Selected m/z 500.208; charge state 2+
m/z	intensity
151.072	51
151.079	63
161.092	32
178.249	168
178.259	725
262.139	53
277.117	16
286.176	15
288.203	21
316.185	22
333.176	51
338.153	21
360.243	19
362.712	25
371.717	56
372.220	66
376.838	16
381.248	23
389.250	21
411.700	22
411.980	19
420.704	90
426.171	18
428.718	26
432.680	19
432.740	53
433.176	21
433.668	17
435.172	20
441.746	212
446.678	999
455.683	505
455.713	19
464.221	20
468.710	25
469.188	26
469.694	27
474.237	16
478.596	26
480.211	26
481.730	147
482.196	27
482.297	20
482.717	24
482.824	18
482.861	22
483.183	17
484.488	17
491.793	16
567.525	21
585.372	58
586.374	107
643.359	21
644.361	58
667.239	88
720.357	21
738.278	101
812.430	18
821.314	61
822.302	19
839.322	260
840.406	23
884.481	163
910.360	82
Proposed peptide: FENEM(+15.99)ATAA, almost certain
Modified residues: oxidation on M5
Chemical formula: C41H62N10O17S
Calculated mass: 998.4015 Da
Cleavages seen: 6 of 8
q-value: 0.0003
Residues whose order the peaks leave open: F1-E2, N3-E4
Matched peaks:
151.072	51	n/a
151.079	63	n/a
161.092	32	y2
178.249	168	n/a
178.259	725	n/a
262.139	53	y3
277.117	16	b2
286.176	15	n/a
288.203	21	n/a
316.185	22	n/a
333.176	51	y4
338.153	21	n/a
360.243	19	n/a
362.712	25	n/a
371.717	56	n/a
372.220	66	n/a
376.838	16	n/a
381.248	23	n/a
389.250	21	n/a
411.700	22	n/a
411.980	19	n/a
420.704	90	n/a
426.171	18	n/a
428.718	26	n/a
432.680	19	n/a
432.740	53	n/a
433.176	21	n/a
433.668	17	n/a
435.172	20	n/a
441.746	212	n/a
446.678	999	n/a
455.683	505	n/a
455.713	19	n/a
464.221	20	n/a
468.710	25	n/a
469.188	26	n/a
469.694	27	n/a
474.237	16	n/a
478.596	26	n/a
480.211	26	y5
481.730	147	n/a
482.196	27	n/a
482.297	20	n/a
482.717	24	n/a
482.824	18	n/a
482.861	22	n/a
483.183	17	n/a
484.488	17	n/a
491.793	16	n/a
567.525	21	n/a
585.372	58	n/a
586.374	107	n/a
643.359	21	n/a
644.361	58	n/a
667.239	88	b5
720.357	21	n/a
738.278	101	b6
812.430	18	n/a
821.314	61	b7-H2O
822.302	19	b7-NH3
839.322	260	b7
840.406	23	n/a
884.481	163	n/a
910.360	82	b8

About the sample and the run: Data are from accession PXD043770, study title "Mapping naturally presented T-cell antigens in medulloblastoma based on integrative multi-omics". organism=Homo sapiens. Recorded for this sample: material: brain tumor tissue; clinical group: medulloblastoma; extract: HLA class I immunoprecipitation (W6/32). These peptides were analyzed without prior protease digestion. Precursors were fragmented using CID; instrument: Orbitrap Fusion Lumos.